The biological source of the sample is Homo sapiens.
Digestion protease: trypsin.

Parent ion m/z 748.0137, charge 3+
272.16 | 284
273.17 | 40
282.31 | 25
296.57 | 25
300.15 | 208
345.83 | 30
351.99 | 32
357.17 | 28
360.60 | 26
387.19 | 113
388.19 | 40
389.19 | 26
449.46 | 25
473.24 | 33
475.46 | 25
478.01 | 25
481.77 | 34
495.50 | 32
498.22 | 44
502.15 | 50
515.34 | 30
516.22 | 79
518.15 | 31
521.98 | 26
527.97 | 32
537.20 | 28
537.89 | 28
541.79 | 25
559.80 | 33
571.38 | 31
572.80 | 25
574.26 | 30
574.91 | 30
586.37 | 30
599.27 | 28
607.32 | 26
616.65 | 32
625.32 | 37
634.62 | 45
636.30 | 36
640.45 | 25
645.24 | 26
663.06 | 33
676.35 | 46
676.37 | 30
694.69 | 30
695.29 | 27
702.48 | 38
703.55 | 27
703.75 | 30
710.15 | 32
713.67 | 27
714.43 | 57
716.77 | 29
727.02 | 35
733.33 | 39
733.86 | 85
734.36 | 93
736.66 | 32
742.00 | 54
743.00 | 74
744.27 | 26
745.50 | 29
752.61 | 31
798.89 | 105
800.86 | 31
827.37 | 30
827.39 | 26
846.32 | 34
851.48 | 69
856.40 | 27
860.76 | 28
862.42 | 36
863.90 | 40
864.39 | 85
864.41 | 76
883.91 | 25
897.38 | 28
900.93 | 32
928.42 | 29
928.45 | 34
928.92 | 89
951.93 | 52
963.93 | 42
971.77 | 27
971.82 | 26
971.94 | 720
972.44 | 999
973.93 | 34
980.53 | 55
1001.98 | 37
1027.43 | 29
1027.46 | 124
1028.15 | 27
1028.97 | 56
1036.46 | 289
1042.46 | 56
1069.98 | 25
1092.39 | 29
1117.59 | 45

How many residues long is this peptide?
18 residues.

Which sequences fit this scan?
{"[Carbamidomethyl]-LESEMEDAYHEHQANLLR": "fairly high"}

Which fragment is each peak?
[(272.16, "a2+"), (300.15, "b2+"), (387.19, "b3+"), (481.77, "y8-H2O++"), (498.22, "b4-H2O+"), (515.34, "y4+"), (516.22, "b4+"), (586.37, "y5+"), (676.35, "y11++"), (714.43, "y6+"), (733.86, "y12++"), (734.36, "y12++ 13C"), (742.00, "parent-H2O+++"), (851.48, "y7+"), (863.90, "y14++"), (928.42, "y15++"), (971.94, "y16++"), (972.44, "y16++ 13C"), (980.53, "y8+"), (1027.46, "y17-H2O++"), (1036.46, "y17++"), (1117.59, "y9+")]

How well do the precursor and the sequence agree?
Calculation gives m/z 748.0113, hence an error of +3.2 ppm.

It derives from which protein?
Splicing factor, proline- and glutamine-rich (SFPQ, P23246), residues 519 to 536.

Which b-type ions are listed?
b2, b3 and b4.